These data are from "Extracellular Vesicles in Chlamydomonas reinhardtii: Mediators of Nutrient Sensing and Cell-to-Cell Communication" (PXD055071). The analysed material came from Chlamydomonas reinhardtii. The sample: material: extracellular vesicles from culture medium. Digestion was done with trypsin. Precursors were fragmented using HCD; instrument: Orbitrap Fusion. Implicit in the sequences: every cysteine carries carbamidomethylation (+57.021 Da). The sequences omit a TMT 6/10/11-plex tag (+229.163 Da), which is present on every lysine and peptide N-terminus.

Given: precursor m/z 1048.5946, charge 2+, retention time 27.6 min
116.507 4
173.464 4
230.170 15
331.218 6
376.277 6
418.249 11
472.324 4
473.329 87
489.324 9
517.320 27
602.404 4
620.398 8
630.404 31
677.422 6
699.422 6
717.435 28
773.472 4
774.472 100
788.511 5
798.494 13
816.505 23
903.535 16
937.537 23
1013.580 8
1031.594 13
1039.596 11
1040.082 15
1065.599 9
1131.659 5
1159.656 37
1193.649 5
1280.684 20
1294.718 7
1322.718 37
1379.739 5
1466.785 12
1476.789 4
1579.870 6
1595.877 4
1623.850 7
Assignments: [(376.28, "y1+ +K"), (473.33, "y2+ +P"), (620.40, "y3+ +F"), (677.42, "y4+ +G"), (774.47, "y5+ +P"), (937.54, "y6+ +Y"), (1065.60, "y7+ +Q"), (1193.65, "y8+ +Q"), (1280.68, "y9+ +S"), (1466.79, "y11+ +SV"), (1579.87, "y12+ +I"), (331.22, "b1+ +T"), (418.25, "b2+ +S"), (517.32, "b3+ +V"), (630.40, "b4+ +I"), (717.44, "b5+ +S"), (816.51, "b6+ +V"), (903.54, "b7+ +S"), (1031.59, "b8+ +Q"), (1159.66, "b9+ +Q"), (1322.72, "b10+ +Y"), (1476.79, "b12+ +PG"), (1623.85, "b13+ +F"), (699.42, "b5-H2O+"), (798.49, "b6-H2O+"), (1013.58, "b8-H2O+"), (489.32, "a3+"), (602.40, "a4+"), (788.51, "a6+"), (1131.66, "a9+"), (1294.72, "a10+"), (1039.60, "precursor-H2O++"), (1040.08, "precursor-NH3++"), (230.17, "tag ion")]
Candidate: TSVISVSQQYPGFPK
Certainty: very high
Mods: only the fixed ones | Monoisotopic mass: 2095.1719 Da | Mass error: +1.3 ppm | Share of listed intensity explained: 96% | Bond coverage: 14 of 14 | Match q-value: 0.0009 | From protein: FAS1 domain-containing protein (CHLRE_09g394200v5, A0A2K3DDA0) | Protein positions: 1000-1014 | Organism: Chlamydomonas reinhardtii | Measured neutral mass: 2095.175 Da | Order not fixed by the main ion series: none